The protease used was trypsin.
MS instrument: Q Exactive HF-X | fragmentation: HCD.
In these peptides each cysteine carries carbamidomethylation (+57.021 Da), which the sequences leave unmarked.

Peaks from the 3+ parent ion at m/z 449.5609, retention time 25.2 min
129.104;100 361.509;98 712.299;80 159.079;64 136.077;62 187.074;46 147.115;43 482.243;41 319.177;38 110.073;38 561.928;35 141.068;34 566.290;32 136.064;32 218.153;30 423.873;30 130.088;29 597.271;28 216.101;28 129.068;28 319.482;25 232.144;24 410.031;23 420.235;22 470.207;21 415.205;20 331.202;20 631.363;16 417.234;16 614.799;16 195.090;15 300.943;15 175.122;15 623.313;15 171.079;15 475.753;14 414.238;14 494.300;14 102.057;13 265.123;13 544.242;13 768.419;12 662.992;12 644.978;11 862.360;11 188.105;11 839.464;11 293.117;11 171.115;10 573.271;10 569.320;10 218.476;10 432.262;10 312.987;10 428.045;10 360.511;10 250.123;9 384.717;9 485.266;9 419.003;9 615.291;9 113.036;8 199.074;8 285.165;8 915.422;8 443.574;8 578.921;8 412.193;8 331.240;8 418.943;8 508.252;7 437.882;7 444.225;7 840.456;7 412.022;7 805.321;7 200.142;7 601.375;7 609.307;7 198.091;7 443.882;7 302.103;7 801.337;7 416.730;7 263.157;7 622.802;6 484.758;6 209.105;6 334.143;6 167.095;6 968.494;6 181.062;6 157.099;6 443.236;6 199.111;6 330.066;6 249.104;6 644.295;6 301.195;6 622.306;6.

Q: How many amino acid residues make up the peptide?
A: A total of 11 residues.

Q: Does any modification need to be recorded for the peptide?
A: No, nothing to report.

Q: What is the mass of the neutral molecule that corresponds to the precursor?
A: Neutral mass: 1345.661 Da; formula: (m/z − 1.00728) × 3.

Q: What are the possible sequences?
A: TNYEAHHYIAK, probability 99%

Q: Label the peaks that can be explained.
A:
| m/z | ion |
|---|---|
| 147.115 | y_1 |
| 218.153 | y_2 |
| 331.240 | y_3 |
| 494.300 | y_4 |
| 631.363 | y_5 |
| 768.419 | y_6 |
| 384.717 | y_6++ |
| 839.464 | y_7 |
| 420.235 | y_7++ |
| 484.758 | y_8++ |
| 566.290 | y_9++ |
| 623.313 | y_10++ |
| 216.101 | b_2 |
| 129.104 | y_1-H2O |
| 130.088 | y_1-NH3 |
| 200.142 | y_2-H2O |
| 475.753 | y_8-H2O++ |
| 614.799 | y_10-NH3++ |
| 198.091 | b_2-H2O |
| 199.074 | b_2-NH3 |
| 188.105 | a_2 |
| 443.882 | precursor-NH3+++ |
| 102.057 | imm. E |
| 110.073 | imm. H |
| 136.077 | imm. Y |